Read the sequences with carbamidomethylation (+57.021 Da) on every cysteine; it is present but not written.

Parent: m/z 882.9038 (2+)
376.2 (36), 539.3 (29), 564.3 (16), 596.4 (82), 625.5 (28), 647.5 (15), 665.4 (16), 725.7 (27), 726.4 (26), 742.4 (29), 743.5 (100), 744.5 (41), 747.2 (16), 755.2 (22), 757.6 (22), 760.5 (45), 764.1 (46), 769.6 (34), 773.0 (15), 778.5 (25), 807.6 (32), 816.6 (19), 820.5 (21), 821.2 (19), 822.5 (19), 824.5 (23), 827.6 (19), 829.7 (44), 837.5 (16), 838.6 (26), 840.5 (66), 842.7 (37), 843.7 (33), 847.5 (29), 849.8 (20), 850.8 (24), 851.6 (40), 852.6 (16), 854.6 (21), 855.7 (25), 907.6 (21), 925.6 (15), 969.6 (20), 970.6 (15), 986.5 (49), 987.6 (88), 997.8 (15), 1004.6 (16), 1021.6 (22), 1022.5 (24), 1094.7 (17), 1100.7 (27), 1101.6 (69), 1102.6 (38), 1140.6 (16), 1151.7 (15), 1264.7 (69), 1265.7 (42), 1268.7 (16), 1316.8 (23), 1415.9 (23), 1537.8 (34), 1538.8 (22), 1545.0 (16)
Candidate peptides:
- STLM[Oxidation]DTLFNTKFESD: very strong
Bonds covered: 11 of 14
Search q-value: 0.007
Protein's organism: Rattus norvegicus
Cleavage: one end was not made by the enzyme
Order not shown by the fragments: S1-M4
Marked peaks: [(564.3, "b5"), (625.5, "y5"), (647.5, "b6-H2O"), (665.4, "b6"), (726.4, "y6"), (760.5, "b7-H2O"), (773.0, "b13^2"), (778.5, "b7"), (816.6, "b14^2"), (822.5, "y7-H2O"), (840.5, "y7"), (907.6, "b8-H2O"), (925.6, "b8"), (969.6, "y8-H2O"), (970.6, "y8-H2O isotope"), (987.6, "y8"), (1021.6, "b9-H2O"), (1022.5, "b9-NH3"), (1100.7, "y9"), (1140.6, "b10"), (1268.7, "b11"), (1316.8, "y11"), (1415.9, "b12"), (1545.0, "b13")]

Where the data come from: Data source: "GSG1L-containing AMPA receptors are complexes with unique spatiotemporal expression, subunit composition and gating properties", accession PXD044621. Organism(s): Rattus norvegicus. Recorded for this sample: material: brain membranes; extract: affinity purified protein complexes, in-gel tryptic digest. Peptides were generated by digestion with trypsin. Note that the instrument was LTQ Orbitrap Elite. Low-resolution MS/MS; allow 0.5 m/z on fragment masses.